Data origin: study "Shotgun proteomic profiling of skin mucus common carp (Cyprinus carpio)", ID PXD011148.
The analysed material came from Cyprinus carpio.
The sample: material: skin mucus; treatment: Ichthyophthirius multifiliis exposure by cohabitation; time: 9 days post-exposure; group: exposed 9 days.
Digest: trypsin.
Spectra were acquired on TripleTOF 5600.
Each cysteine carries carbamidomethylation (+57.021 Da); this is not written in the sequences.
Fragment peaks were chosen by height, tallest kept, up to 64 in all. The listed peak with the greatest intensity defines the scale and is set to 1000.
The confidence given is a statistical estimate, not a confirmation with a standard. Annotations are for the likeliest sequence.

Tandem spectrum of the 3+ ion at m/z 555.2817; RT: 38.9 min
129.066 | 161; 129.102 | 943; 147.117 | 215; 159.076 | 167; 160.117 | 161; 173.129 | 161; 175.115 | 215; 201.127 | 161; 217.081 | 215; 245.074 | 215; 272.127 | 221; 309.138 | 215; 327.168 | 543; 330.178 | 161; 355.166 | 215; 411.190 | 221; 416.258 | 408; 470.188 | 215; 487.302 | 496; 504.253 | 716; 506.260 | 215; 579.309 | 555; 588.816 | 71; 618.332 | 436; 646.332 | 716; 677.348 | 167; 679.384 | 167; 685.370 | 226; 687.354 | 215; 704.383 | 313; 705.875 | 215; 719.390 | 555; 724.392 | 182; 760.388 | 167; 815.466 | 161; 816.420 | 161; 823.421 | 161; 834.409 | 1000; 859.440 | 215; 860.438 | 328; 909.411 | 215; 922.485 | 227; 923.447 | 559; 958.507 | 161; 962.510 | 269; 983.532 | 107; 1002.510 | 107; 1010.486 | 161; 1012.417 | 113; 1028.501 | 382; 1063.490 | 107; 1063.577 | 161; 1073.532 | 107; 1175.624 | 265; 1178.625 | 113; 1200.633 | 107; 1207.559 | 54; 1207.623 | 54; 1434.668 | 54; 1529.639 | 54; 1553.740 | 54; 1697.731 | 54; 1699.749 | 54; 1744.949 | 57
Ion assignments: 175.115 (y1), 416.258 (y3), 487.302 (y4), 618.332 (y5), 719.390 (y6), 834.409 (y7), 962.510 (y8), 1063.577 (y9), 588.816 (y10++), 646.332 (y11++), 724.392 (y13++), 217.081 (b2), 687.354 (y12-NH3++), 355.166 (b4-H2O), 470.188 (b5-H2O), 1028.501 (b10-H2O)
Peptide: ESGVDLTKDTMALQR [0.99]
Mods: none; Elemental formula: C68H118N20O26S; Monoisotopic mass: 1662.8247 Da; Share of listed intensity explained: 36%; Cleavages seen: 11 of 14; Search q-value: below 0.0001; Order not shown by the fragments: E1-S2, G3-V4, L13-Q14